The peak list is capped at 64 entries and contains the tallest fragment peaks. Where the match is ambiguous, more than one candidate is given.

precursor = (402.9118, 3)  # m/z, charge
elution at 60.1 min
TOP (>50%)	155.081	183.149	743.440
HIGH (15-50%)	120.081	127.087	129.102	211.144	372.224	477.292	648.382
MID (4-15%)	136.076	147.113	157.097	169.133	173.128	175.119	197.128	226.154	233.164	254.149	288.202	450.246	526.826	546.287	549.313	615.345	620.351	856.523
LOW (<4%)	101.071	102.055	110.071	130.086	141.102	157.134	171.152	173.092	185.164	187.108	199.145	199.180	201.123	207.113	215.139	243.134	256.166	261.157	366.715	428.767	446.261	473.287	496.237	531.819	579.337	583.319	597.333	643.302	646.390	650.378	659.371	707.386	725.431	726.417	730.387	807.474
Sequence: GPVPLPTRIEK
Confidence: firm, 99%
Formula: C55H95N15O15
Monoisotopic mass: 1205.7132 Da
Mass error: +0.3 ppm
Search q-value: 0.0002
Organism: Rhizobium johnstonii
Observed mass: 1205.714 Da
Stretches of unproven order: G1-P2, T7-E10
What each peak is:
- 102.055: E immonium
- 127.087: a(2)
- 129.102: y(1)-H2O
- 130.086: y(1)-NH3
- 147.113: y(1)
- 155.081: b(2)
- 169.133: internal PV-CO
- 183.149: internal PL-CO
- 197.128: internal PV
- 211.144: internal PL
- 215.139: internal IE-CO
- 226.154: a(3)
- 243.134: internal IE
- 254.149: b(3)
- 372.224: y(6)²⁺
- 428.767: y(7)²⁺
- 477.292: y(8)²⁺
- 526.826: y(9)²⁺
- 597.333: internal PTRIE
- 646.390: y(5)
- 725.431: y(6)-H2O
- 726.417: y(6)-NH3
- 743.440: y(6)
- 856.523: y(7)

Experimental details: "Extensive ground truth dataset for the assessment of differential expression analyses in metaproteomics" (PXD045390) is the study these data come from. The peptides result from digestion with trypsin. MS instrument: Orbitrap Exploris 480 | fragmentation: HCD.